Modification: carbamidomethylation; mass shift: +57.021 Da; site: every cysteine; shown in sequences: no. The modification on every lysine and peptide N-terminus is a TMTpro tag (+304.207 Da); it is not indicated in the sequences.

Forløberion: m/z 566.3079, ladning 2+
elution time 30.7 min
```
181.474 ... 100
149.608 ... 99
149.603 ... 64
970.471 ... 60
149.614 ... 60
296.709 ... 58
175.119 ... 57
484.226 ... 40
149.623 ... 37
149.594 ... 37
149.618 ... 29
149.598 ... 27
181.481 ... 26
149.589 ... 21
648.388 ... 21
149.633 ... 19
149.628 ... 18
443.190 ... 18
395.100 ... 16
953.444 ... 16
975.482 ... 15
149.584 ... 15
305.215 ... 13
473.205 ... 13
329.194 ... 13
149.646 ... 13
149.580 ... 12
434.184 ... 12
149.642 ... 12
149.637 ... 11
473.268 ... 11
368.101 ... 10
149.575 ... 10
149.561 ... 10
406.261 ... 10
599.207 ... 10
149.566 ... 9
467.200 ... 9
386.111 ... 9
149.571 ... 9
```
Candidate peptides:
  TIEHGDR 0.80
Precursor neutral mass: 1130.601 Da
Ion assignments: 175.119: y1; 305.215: whole tag; 406.261: b1; 467.200: y4-NH3; 484.226: y4; 648.388: b3

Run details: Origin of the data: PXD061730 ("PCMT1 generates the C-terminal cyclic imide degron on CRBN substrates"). Species in the dataset: Homo sapiens and Mus musculus. Digestion: trypsin. MS instrument: Orbitrap Eclipse | fragmentation: HCD.